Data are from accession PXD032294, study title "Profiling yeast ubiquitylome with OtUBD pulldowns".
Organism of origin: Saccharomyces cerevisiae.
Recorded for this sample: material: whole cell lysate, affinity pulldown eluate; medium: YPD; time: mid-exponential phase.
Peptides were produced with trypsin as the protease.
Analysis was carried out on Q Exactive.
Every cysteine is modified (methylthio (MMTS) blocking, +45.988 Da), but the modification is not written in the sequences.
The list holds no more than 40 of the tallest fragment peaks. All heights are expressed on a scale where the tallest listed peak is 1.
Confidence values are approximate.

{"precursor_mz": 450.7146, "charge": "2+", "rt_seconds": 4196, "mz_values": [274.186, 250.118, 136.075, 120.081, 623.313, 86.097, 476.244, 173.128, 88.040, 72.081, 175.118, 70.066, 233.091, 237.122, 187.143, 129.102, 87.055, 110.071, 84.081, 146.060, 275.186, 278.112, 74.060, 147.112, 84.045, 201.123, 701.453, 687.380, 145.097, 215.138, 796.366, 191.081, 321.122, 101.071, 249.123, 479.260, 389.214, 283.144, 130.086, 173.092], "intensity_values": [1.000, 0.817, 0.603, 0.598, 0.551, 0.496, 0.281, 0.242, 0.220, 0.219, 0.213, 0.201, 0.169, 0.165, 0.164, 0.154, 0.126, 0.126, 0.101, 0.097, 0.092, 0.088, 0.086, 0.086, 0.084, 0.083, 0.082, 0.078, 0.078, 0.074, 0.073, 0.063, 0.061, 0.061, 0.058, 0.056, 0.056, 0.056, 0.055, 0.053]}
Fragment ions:
| m/z | ion |
|---|---|
| 175.12 | y1 +R |
| 274.19 | y2 +V |
| 389.21 | y3 +D |
| 476.24 | y4 +S |
| 623.31 | y5 +F |
| 278.11 | b2 +NY |
| 87.06 | a1 |
| 250.12 | a2 |
| 72.08 | immonium V |
| 88.04 | immonium D |
| 120.08 | immonium F |
| 136.08 | immonium Y |
Best match: NYFSDVR (prob. 99%)
PTMs: none
Bond coverage: 5 of 6
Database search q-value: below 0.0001
Source protein: Protein TED1 (TED1, P40533)
Location: 58-64
Protein's organism: Saccharomyces cerevisiae
Observed mass: 899.415 Da